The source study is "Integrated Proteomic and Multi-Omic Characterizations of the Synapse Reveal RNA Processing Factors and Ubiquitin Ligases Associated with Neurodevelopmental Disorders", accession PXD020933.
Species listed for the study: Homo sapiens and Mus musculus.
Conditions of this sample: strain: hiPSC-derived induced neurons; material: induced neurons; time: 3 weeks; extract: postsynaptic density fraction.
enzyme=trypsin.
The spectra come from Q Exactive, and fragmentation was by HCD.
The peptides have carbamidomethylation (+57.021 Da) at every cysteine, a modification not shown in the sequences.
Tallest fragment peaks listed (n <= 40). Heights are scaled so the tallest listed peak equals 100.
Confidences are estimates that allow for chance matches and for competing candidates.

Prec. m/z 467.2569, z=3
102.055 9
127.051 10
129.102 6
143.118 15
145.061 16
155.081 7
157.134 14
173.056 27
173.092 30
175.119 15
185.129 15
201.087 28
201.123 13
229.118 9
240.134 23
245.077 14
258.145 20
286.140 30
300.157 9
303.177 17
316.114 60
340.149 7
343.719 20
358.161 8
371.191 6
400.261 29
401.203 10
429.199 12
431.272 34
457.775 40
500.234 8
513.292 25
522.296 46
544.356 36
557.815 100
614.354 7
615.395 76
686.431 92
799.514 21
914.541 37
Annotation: 557.815 [y10++]; 686.431 [y6]; 615.395 [y5]; 316.114 [int AED]; 522.296 [y9++]; 457.775 [y8++]; 914.541 [y8]; 544.356 [y4]; 431.272 [y3]; 286.140 [b3]; 173.092 [int AE-CO]; 400.261 [y7++]; 201.087 [int AE]; 173.056 [b2]; 513.292 [y9-H2O++]; 799.514 [y7]; 343.719 [y6++]; 258.145 [a3]; 303.177 [y2]; 145.061 [a2]; 175.119 [y1]; 185.129 [int LA]; 245.077 [int ED]; 157.134 [int LA-CO]; 201.123 [int DL-CO]; 429.199 [int LAED]; 229.118 [int DL]; 300.157 [int DLA]; 102.055 [imm. E]; 358.161 [int EDL]; 614.354 [y11++]; 340.149 [int EDL-H2O]; 371.191 [int GLAE]
Peptide call: DGLAEDLAALKQR
Probability correct: 99%
Mods: none | Molecular formula: C59H102N18O21 | Precursor error: +1.6 ppm | Intensity explained: 92% | Cleavages seen: 11 of 12 | Precursor neutral mass: 1398.749 Da | Residues the ladder does not order: D1-G2